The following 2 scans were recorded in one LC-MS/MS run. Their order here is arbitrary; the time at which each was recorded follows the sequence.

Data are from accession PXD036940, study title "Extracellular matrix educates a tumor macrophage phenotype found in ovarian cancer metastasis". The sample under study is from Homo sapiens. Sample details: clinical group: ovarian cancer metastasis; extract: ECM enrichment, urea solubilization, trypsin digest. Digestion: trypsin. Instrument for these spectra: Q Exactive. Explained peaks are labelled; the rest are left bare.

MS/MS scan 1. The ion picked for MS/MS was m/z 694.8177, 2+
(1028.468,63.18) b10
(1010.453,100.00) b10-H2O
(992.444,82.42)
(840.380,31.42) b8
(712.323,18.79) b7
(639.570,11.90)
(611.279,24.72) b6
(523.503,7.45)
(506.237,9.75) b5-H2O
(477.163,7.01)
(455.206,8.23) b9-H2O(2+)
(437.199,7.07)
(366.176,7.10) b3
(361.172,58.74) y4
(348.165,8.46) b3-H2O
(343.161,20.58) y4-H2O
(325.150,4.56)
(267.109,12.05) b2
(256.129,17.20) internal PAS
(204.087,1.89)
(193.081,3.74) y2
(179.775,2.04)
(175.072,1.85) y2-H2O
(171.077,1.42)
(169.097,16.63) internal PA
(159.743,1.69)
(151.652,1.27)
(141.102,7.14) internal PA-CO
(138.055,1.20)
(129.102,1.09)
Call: HEVSASTQSTPASS (99%)
tR = 24.6 min

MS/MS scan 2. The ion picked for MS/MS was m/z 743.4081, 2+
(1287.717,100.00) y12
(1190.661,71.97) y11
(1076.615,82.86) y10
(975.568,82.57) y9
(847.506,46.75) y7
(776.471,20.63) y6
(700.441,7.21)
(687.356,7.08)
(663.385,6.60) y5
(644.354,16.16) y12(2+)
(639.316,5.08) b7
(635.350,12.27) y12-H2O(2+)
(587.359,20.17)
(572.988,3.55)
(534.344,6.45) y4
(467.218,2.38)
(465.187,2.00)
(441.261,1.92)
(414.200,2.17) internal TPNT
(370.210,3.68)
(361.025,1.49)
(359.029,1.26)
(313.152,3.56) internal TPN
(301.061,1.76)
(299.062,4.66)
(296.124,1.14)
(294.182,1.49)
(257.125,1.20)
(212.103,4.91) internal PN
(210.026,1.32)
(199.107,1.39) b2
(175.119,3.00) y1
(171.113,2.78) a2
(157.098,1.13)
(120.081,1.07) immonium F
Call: PTPNTGAALEFVLR (99%)
tR = 95.7 min